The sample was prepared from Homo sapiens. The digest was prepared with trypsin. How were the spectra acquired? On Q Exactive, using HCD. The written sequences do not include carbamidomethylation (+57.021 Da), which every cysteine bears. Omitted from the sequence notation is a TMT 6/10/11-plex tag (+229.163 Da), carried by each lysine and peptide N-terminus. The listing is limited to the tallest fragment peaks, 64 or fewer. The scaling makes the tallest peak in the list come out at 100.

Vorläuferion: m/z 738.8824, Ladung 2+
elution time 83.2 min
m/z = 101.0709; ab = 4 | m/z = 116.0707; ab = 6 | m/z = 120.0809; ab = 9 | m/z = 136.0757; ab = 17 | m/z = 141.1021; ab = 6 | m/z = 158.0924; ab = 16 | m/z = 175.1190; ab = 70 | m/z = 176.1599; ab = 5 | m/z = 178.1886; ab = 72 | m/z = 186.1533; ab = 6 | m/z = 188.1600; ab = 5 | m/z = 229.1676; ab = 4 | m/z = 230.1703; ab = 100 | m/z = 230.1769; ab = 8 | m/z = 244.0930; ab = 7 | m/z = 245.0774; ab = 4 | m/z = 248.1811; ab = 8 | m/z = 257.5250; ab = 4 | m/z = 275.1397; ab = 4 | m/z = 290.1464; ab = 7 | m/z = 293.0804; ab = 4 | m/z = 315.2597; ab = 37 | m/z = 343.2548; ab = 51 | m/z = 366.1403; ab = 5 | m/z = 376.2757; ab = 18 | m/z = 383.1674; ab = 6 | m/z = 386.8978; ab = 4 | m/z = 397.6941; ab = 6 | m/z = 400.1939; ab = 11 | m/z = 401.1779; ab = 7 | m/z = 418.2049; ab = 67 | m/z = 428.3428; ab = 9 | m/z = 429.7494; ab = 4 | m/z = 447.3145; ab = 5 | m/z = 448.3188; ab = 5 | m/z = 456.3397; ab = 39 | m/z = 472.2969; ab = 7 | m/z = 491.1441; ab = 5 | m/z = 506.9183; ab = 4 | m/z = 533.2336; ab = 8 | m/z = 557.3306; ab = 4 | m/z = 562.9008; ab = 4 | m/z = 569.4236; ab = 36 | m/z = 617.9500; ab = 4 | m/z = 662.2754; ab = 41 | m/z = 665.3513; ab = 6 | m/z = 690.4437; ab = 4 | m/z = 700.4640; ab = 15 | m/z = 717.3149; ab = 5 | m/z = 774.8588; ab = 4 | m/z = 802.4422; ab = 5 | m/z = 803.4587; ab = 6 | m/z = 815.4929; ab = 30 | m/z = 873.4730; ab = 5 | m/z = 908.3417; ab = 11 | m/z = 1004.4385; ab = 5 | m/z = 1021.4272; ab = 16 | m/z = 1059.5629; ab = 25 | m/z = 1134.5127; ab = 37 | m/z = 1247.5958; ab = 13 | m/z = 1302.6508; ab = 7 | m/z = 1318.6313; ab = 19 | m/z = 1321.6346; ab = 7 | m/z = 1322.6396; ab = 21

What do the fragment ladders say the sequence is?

Neutral mass 1475.750 Da (precursor m/z 738.8824, 2+).

Start at 19.018 (water plus a proton) and follow the y series from the C-terminus:
y1 175.1190: +156.1012 = R
y2 290.1464: +115.0274 = D
y3 418.2049: +128.0585 = Q
y4 533.2336: +115.0287 = D
y5 662.2754: +129.0418 = E
y7 908.3417: +246.0663 = a mass that would fit D + M
y8 1021.4272: +113.0855 = L/I
y9 1134.5127: +113.0855 = L/I
Last y ion to MH+: 342.24 = L/I with the terminal +229.16

Reading from the N-terminal end, the b series starts at a proton (1.007):
b1 343.2548: +342.2475 = L/I with the terminal +229.16
b2 456.3397: +113.0849 = L/I
b3 569.4236: +113.0839 = L/I
b4 700.4640: +131.0404 = M
b5 815.4929: +115.0289 = D
b7 1059.5629: +244.0700 = a mass that would fit D + E, or M(+15.99) + P
b9 1302.6508: +243.0879 = a mass that would fit D + Q, or E + N, or G + W
From the last b ion up to MH+ less water: 156.10 = R

The matching peptide is ILLMDEDQDR; 1475.749 Da is its calculated mass. The masses do not tell L from I, so that choice is not read from the ladders.

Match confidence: near certain
Peaks accounted for: {"101.07": "imm. Q", "158.09": "y1-NH3", "175.12": "y1", "230.17": "intact tag", "244.09": "DQ internal", "245.08": "DE internal", "290.15": "y2", "315.26": "a1", "343.25": "b1", "400.19": "y3-H2O", "401.18": "y3-NH3", "418.20": "y3", "428.34": "a2", "456.34": "b2", "491.14": "MDED internal", "533.23": "y4", "569.42": "b3", "662.28": "y5", "700.46": "b4", "815.49": "b5", "908.34": "y7", "1021.43": "y8", "1059.56": "b7", "1134.51": "y9", "1302.65": "b9"}